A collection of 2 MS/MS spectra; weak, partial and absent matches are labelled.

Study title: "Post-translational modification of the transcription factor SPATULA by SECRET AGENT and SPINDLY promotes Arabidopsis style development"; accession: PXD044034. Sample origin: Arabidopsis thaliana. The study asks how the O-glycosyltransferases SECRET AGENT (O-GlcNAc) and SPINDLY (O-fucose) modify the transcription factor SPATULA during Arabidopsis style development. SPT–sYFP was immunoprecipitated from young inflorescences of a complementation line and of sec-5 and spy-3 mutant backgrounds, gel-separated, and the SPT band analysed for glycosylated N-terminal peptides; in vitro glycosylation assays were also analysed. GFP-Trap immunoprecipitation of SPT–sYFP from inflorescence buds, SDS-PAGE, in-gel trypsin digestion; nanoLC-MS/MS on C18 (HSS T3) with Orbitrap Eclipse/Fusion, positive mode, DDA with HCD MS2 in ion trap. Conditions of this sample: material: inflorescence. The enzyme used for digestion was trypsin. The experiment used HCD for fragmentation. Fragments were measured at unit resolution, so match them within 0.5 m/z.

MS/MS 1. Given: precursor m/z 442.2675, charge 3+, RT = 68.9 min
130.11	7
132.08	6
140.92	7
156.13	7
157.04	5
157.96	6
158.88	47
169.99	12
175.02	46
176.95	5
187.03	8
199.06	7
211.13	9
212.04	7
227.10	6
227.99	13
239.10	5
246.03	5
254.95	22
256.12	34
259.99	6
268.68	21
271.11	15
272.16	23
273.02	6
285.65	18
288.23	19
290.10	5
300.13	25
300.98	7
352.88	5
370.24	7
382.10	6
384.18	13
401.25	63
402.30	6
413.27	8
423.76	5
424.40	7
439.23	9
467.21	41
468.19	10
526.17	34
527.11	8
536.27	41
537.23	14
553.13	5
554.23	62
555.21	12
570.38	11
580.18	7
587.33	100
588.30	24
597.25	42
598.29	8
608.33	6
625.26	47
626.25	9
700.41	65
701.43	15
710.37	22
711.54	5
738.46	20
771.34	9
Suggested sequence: RVPNSALWLLR - 99%
Modifications: none; Precursor neutral mass: 1323.781 Da
Peak labels:
130.11	7	?
132.08	6	?
140.92	7	?
156.13	7	?
157.04	5	?
157.96	6	?
158.88	47	imm(W)
169.99	12	?
175.02	46	y1
176.95	5	?
187.03	8	?
199.06	7	?
211.13	9	?
212.04	7	?
227.10	6	?
227.99	13	?
239.10	5	b2-NH3
246.03	5	?
254.95	22	?
256.12	34	b2
259.99	6	?
268.68	21	b5-H2O^2
271.11	15	y2-NH3
272.16	23	?
273.02	6	?
285.65	18	?
288.23	19	y2
290.10	5	?
300.13	25	?
300.98	7	?
352.88	5	?
370.24	7	?
382.10	6	?
384.18	13	y3-NH3
401.25	63	y3
402.30	6	y3 M+1
413.27	8	?
423.76	5	?
424.40	7	?
439.23	9	a4
467.21	41	b4
468.19	10	b4 M+1
526.17	34	?
527.11	8	?
536.27	41	b5-H2O
537.23	14	b5-H2O M+1
553.13	5	?
554.23	62	b5
555.21	12	b5 M+1
570.38	11	y4-NH3
580.18	7	?
587.33	100	y4
588.30	24	y4 M+1
597.25	42	?
598.29	8	?
608.33	6	?
625.26	47	b6
626.25	9	b6 M+1
700.41	65	y5
701.43	15	y5 M+1
710.37	22	?
711.54	5	?
738.46	20	b7
771.34	9	y6

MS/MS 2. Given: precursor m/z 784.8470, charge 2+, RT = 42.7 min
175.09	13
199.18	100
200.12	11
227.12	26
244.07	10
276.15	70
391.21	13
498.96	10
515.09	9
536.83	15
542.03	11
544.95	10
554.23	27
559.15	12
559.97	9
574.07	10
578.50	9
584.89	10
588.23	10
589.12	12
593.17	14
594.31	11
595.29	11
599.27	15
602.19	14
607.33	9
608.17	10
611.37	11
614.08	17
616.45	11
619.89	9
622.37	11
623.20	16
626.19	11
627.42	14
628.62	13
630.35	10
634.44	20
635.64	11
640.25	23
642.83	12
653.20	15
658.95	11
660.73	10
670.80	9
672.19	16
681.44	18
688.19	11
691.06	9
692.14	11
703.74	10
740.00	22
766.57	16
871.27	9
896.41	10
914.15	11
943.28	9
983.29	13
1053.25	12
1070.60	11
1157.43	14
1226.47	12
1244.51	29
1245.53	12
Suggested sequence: LISSSS[+79.9663]SSSVYDTR - 40%; else LISSSSS[+79.9663]SSVYDTR - 20%; else LISSSSSS[+79.9663]SVYDTR - 20%; else LISSS[+79.9663]SSSSVYDTR - 10%
These differ only in where the modification sits.
Precursor neutral mass: 1567.679 Da
Peak labels (first sequence):
175.09	13	y1
199.18	100	a2
200.12	11	?
227.12	26	b2
244.07	10	?
276.15	70	y2
391.21	13	y3
498.96	10	?
515.09	9	?
536.83	15	?
542.03	11	?
544.95	10	?
554.23	27	y4
559.15	12	?
559.97	9	?
574.07	10	?
578.50	9	?
584.89	10	y10^2
588.23	10	?
589.12	12	?
593.17	14	?
594.31	11	?
595.29	11	?
599.27	15	?
602.19	14	?
607.33	9	?
608.17	10	?
611.37	11	?
614.08	17	?
616.45	11	?
619.89	9	?
622.37	11	?
623.20	16	?
626.19	11	?
627.42	14	?
628.62	13	?
630.35	10	?
634.44	20	?
635.64	11	?
640.25	23	?
642.83	12	?
653.20	15	y5
658.95	11	?
660.73	10	?
670.80	9	?
672.19	16	?
681.44	18	?
688.19	11	?
691.06	9	?
692.14	11	?
703.74	10	?
740.00	22	?
766.57	16	?
871.27	9	?
896.41	10	y8-H2O
914.15	11	?
943.28	9	?
983.29	13	?
1053.25	12	?
1070.60	11	?
1157.43	14	y11-H3PO4
1226.47	12	?
1244.51	29	y12-H3PO4
1245.53	12	y12-H3PO4 M+1